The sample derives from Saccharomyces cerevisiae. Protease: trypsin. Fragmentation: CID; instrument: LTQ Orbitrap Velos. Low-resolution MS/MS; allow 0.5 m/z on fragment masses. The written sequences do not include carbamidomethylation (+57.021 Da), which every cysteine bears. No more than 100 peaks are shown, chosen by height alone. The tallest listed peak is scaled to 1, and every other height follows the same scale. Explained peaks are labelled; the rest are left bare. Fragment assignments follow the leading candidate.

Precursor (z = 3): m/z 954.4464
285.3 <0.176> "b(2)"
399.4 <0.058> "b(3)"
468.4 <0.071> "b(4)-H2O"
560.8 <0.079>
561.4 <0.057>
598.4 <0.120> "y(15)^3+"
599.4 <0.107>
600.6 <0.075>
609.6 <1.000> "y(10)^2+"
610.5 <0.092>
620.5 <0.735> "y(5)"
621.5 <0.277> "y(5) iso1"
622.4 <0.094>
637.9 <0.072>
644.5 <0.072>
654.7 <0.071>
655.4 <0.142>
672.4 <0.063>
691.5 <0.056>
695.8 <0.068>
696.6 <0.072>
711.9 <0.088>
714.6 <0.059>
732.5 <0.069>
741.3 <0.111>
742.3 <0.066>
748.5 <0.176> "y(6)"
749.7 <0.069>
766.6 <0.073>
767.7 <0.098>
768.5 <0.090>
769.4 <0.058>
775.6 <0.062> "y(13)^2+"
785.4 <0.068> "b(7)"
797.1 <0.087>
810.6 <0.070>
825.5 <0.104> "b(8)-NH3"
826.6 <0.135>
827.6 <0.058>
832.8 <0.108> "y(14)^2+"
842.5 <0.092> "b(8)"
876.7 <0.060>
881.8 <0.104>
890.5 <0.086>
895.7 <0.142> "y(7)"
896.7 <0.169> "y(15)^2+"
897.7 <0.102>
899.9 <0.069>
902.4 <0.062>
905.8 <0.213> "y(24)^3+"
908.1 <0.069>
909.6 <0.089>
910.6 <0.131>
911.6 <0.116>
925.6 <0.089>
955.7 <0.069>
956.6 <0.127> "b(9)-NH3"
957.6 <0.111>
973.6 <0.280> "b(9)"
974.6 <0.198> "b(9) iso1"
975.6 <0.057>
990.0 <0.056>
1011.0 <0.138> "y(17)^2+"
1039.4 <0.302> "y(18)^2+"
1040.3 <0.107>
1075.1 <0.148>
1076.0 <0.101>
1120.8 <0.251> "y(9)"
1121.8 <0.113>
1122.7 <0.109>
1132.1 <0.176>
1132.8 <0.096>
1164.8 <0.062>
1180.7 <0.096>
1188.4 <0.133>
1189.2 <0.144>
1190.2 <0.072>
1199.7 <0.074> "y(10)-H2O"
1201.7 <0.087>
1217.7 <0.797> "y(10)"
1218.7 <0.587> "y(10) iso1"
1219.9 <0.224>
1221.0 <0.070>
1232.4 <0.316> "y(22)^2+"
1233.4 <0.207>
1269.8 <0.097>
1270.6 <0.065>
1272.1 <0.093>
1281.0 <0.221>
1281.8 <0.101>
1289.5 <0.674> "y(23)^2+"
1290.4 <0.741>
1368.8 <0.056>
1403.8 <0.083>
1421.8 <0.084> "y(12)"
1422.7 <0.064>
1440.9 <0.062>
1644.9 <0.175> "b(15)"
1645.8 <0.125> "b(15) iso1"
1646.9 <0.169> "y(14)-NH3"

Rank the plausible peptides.
FHNSNNAGMPQNQGFPPQFKPYQGR (0.99)

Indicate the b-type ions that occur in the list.
b2, b3, b7, b8, b9 and b15.

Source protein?
RNA-binding protein SRO9 (SRO9, P25567), residues 194 to 218.